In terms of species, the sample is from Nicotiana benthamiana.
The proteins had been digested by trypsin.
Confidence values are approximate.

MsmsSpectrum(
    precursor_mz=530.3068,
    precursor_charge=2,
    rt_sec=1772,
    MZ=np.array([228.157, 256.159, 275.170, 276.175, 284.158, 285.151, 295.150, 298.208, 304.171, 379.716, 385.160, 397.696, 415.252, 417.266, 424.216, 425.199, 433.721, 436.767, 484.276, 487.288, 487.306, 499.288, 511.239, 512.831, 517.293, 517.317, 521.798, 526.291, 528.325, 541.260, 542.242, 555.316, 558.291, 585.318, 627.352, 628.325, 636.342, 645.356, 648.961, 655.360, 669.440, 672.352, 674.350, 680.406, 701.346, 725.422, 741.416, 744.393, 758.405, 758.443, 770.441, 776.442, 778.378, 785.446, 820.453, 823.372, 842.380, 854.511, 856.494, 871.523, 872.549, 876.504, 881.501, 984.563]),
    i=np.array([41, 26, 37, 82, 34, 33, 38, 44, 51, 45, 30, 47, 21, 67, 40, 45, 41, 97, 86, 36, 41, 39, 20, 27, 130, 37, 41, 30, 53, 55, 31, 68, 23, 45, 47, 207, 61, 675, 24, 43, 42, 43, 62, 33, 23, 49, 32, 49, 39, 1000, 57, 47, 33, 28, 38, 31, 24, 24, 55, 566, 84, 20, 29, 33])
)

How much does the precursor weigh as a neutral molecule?
1058.599 Da, from (m/z − 1.00728) × 2.

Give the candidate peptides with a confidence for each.
STIIQELAGK
Chance of being right: 0.99

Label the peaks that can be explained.
m/z 275.170: y(3)
m/z 284.158: b(3)-H2O
m/z 415.252: b(4)
m/z 484.276: internal IIQE
m/z 499.288: y(5)-H2O
m/z 517.293: y(5)
m/z 521.798: p-NH3^2
m/z 526.291: b(5)-NH3
m/z 627.352: y(6)-H2O
m/z 628.325: y(6)-NH3
m/z 645.356: y(6)
m/z 672.352: b(6)
m/z 741.416: y(7)-NH3
m/z 758.443: y(7)
m/z 785.446: b(7)
m/z 854.511: y(8)-NH3
m/z 856.494: b(8)
m/z 871.523: y(8)

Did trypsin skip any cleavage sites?
No site was missed.

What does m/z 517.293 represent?
Peak m/z 517.293 -> y(5): the last 5 residues (ELAGK), charge 1+.

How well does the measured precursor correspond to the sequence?
The m/z should be 530.3059 in theory, so the error is +1.8 ppm.

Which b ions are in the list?
b4, b6, b7 and b8.